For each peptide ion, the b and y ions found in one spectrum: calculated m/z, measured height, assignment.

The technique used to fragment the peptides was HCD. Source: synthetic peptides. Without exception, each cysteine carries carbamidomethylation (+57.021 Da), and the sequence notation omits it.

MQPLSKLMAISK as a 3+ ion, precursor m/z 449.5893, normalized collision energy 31
147.1128	15	y1
234.1448	39	y2
260.1064	40	b2
275.1569	1	y5^2
331.6989	1	y6^2
347.2289	8	y3
395.7464	3	y7^2
418.2660	15	y4
439.2624	10	y8^2
495.8044	14	y9^2
544.3308	100	y10^2
549.3065	21	y5
662.3906	21	y6
790.4855	9	y7
798.4542	1	b7
877.5176	45	y8
990.6016	10	y9

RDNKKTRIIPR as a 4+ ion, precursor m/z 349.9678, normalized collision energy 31
175.1190	11	y1
272.1353	60	b2
272.1717	20	y2
300.5105	2	b7^3
321.6877	3	b5^2
327.7241	4	y5^2
337.8977	4	y8^3
375.9120	23	y9^3
378.2480	75	y6^2
385.2558	4	y3
386.1783	13	b3
414.2543	3	y10^3
442.2954	100	y7^2
450.2621	2	b7^2
498.3398	10	y4
506.3429	16	y8^2
514.2732	8	b4
563.3462	2	b9^2
563.3644	2	y9^2
620.8779	2	y10^2

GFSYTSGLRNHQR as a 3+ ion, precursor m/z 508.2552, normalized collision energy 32
175.1190	5	y1
205.0972	10	b2
292.1292	3	b3
303.1775	1	y2
355.6939	1	y5^2
412.2359	1	y6^2
440.2365	1	y3
440.7466	2	y7^2
484.2627	9	y8^2
534.7865	30	y9^2
554.2794	1	y4
616.3182	26	y10^2
659.8342	100	y11^2
710.3805	1	y5
733.3684	1	y12^2

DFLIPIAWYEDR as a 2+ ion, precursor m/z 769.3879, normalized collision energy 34
175.1190	8	y1
263.1026	60	b2
290.1459	3	y2
376.1867	29	b3
419.1885	1	y3
489.2708	1	b4
525.2562	3	y8^2
582.2518	4	y4
768.3311	5	y5
839.3682	11	y6
952.4523	3	y7
1049.5051	100	y8
1162.5891	6	y9
1275.6732	2	y10

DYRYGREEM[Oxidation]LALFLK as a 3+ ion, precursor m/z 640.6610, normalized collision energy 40
147.1128	100	y1
204.1363	1	y3^2
260.1969	38	y2
279.0975	3	b2
407.2653	7	y3
435.1987	8	b3
470.7172	5	b7^2
520.3494	2	y4
535.2385	24	b8^2
591.3865	3	y5
608.7562	26	b9^2
665.2982	21	b10^2
700.8168	58	b11^2
704.4705	2	y6
757.3588	37	b12^2
830.8931	11	b13^2

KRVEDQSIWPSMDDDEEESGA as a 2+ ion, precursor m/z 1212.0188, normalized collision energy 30
147.0764	2	y2
234.1084	4	y3
363.1510	3	y4
492.1936	2	y5
513.3143	4	b4
621.2362	2	y6
628.3413	26	b5
736.2632	2	y7
756.3999	5	b6
843.4319	9	b7
844.3909	4	b14^2
851.2901	1	y8
901.9044	4	b15^2
956.5160	53	b8
966.4257	6	b16^2
1030.9469	12	b17^2
1095.4683	13	b18^2
1138.9843	8	b19^2
1142.5953	100	b9
1167.4950	3	b20^2
1239.6481	3	b10
1281.4424	34	y12
1467.5216	7	y13

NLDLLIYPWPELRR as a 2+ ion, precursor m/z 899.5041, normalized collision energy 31
175.1190	14	y1
228.1343	16	b2
331.2201	1	y2
343.1612	20	b3
444.3041	9	y3
456.2453	26	b4
477.2694	7	y7^2
558.8011	12	y8^2
569.3293	26	b5
615.3431	7	y9^2
670.3995	7	y5
671.8851	7	y10^2
682.4134	10	b6
728.4272	100	y11^2
785.9407	11	y12^2
842.4827	3	y13^2
845.4767	4	b7
856.4788	2	y6
953.5316	29	y7
1116.5948	18	y8
1229.6790	10	y9
1342.7631	4	y10
1354.7042	1	b11
1455.8470	1	y11
1570.8740	1	y12
1623.8893	5	b13

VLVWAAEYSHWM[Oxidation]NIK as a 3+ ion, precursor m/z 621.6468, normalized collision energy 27
147.1128	5	y1
213.1598	62	b2
260.1969	1	y2
312.2282	10	b3
374.2398	3	y3
422.7104	1	y6^2
498.3075	1	b4
521.2752	3	y4
547.7581	5	y8^2
612.2793	5	y9^2
647.7979	27	y10^2
683.3165	59	y11^2
707.3545	5	y5
776.3561	100	y12^2
825.8903	94	y13^2
844.4134	5	y6
882.4323	14	y14^2
931.4454	9	y7
1094.5088	8	y8
1223.5514	3	y9
1294.5885	8	y10
1365.6256	4	y11

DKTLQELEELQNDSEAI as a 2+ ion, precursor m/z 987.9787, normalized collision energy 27
132.1019	19	y1
203.1390	44	y2
244.1292	19	b2
332.1816	14	y3
345.1768	11	b3
419.2137	11	y4
458.2609	30	b4
534.2406	8	y5
543.7693	7	b9^2
586.3195	57	b5
648.2835	26	y6
664.3406	12	b11^2
715.3621	63	b6
721.3621	15	b12^2
776.3421	53	y7
778.8755	34	b13^2
822.3916	34	b14^2
828.4462	99	b7
886.9129	39	b15^2
889.4261	31	y8
922.4315	40	b16^2
957.4888	99	b8
1018.4688	17	y9
1086.5314	97	b9
1147.5114	11	y10
1199.6154	100	b10
1260.5955	6	y11
1327.6740	57	b11
1389.6379	4	y12
1441.7169	8	b12
1556.7439	5	b13

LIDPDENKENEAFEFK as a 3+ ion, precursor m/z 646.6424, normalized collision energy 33
147.1128	35	y1
227.1754	42	b2
294.1812	59	y2
342.2024	23	b3
423.2238	11	y3
554.2820	4	b5
570.2922	14	y4
628.3013	9	y10^2
641.3293	18	y5
692.8226	10	y11^2
750.3361	18	y12^2
770.3719	9	y6
798.8625	100	y13^2
856.3759	39	y14^2
884.4149	11	y7
912.9180	5	y15^2
1013.4575	16	y8
1141.5524	7	y9

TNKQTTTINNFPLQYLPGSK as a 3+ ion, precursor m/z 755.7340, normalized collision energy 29
147.1128	2	y1
216.0979	5	b2
234.1448	2	y2
291.1663	4	y3
344.1928	3	b3
388.2191	71	y4
396.7162	1	y7^2
444.7429	2	b8^2
472.2514	5	b4
501.3031	12	y5
501.7846	34	y9^2
558.7858	14	b10^2
573.2991	6	b5
575.3188	7	y10^2
632.3200	13	b11^2
664.3665	19	y6
674.3468	4	b6
680.8464	1	b12^2
737.3884	2	b13^2
775.3945	12	b7
792.4250	18	y7
801.4177	1	b14^2
882.9494	2	b15^2
888.4785	7	b8
905.5091	12	y8
1002.5618	100	y9
1025.5520	1	y18^2
1116.5643	8	b10
1149.6302	4	y10
1263.6328	9	b11
1263.6732	9	y11
1360.6855	2	b12
1377.7162	3	y12

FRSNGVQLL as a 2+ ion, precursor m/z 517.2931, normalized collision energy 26
132.1019	14	y1
245.1860	30	y2
281.6403	1	b5^2
304.1768	1	b2
331.1745	7	b6^2
373.2445	4	y3
395.2037	24	b7^2
451.7458	13	b8^2
505.2518	2	b4
562.2732	8	b5
661.3416	40	b6
730.4094	1	y7
789.4002	100	b7
902.4843	22	b8

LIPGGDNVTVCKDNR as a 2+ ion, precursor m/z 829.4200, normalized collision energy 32
175.1190	1	y1
227.1754	2	b2
289.1619	13	y2
404.1888	2	y3
532.2838	2	y4
553.2746	2	y9^2
610.7880	1	y10^2
639.2988	3	y11^2
667.8095	4	y12^2
692.3145	7	y5
716.3359	100	y13^2
766.4094	1	b8
772.8779	2	y14^2
791.3829	5	y6
892.4305	15	y7
991.4990	3	y8
1105.5419	5	y9
1220.5688	1	y10
1277.5903	1	y11
1334.6117	2	y12
1431.6646	7	y13